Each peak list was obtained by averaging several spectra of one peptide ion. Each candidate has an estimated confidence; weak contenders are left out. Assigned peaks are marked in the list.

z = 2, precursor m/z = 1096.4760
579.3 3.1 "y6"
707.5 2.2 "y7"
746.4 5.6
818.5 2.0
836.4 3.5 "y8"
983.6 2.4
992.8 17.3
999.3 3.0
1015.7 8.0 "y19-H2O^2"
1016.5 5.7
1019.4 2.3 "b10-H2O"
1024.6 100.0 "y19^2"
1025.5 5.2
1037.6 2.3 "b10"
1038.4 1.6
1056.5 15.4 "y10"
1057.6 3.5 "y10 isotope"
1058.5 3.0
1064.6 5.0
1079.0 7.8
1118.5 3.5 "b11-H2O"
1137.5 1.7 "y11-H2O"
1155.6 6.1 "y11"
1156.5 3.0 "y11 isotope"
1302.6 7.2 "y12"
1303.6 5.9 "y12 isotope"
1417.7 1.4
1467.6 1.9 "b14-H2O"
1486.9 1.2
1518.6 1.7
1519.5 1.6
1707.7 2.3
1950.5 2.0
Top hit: GSPPM[+15.9949]STTDFVGYEQGNSSSK
Confidence in the match: 0.99
Molecular formula: C91H138N24O37S | Calculated mass: 2190.9375 Da | Protein's organism: Schizosaccharomyces pombe | Residues whose order the peaks leave open: G1-S2, P3-D9, G12-Y13, G16-K21

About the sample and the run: Sample organism: Schizosaccharomyces pombe. Precursor fragmentation: CID. Fragment m/z values are accurate only to about 0.5.